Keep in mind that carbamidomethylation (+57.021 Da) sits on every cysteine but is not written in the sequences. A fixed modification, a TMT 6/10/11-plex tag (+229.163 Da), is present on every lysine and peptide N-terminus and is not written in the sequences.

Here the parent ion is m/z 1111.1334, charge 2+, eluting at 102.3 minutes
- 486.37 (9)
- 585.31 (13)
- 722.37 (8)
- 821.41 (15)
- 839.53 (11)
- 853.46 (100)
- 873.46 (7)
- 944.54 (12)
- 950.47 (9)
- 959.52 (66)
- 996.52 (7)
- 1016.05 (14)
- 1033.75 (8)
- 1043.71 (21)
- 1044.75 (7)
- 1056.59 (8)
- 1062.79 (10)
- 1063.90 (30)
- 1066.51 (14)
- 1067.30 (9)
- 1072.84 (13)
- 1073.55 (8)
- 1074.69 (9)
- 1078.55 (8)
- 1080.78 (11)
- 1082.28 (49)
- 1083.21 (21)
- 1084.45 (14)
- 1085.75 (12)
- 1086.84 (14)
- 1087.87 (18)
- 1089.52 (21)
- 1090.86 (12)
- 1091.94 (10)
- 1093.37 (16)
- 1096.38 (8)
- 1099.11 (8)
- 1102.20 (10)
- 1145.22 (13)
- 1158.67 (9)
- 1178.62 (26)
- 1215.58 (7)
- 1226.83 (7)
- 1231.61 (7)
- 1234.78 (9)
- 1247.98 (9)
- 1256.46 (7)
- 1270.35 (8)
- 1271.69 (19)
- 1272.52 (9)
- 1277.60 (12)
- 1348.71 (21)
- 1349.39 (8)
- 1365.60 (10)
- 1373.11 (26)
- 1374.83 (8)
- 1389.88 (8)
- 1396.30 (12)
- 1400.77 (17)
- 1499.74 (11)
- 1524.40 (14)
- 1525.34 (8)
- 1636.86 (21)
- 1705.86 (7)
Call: QQVHVELDVAKPDLTA (almost certain)
Chemical formula: C93[13C]8H167N23[15N]2O30
Theoretical neutral mass: 2220.2520 Da
Precursor error: +0.1 ppm
Share of listed intensity explained: 47%
Cleavages seen: 12 of 15
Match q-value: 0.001
Species: Homo sapiens
Precursor neutral mass: 2220.252 Da
Cleavage: one end was not made by the enzyme
Order not fixed by the main ion series: Q1-Q2, P12-D13, T15-A16
Fragment ions: b2 = 486.37; b3 = 585.31; b4 = 722.37; b5 = 821.41; b11^2 = 853.46; y6 = 873.46; y7 = 944.54; b6 = 950.47; b13^2 = 959.52; b14^2 = 1016.05; y8 = 1043.71; y8 M+1 = 1044.75; precursor-H2O^2 = 1102.20; y9 = 1158.67; b8 = 1178.62; y10 = 1271.69; y10 M+1 = 1272.52; b9 = 1277.60; b10 = 1348.71; y11 = 1400.77; y12 = 1499.74; y13 = 1636.86; b11 = 1705.86

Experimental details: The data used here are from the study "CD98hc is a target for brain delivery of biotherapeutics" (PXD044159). Derived from Homo sapiens. Peptides were generated by digestion with trypsin. Instrument: Orbitrap Fusion; fragmentation: CID. Low-resolution MS/MS; allow 0.5 m/z on fragment masses.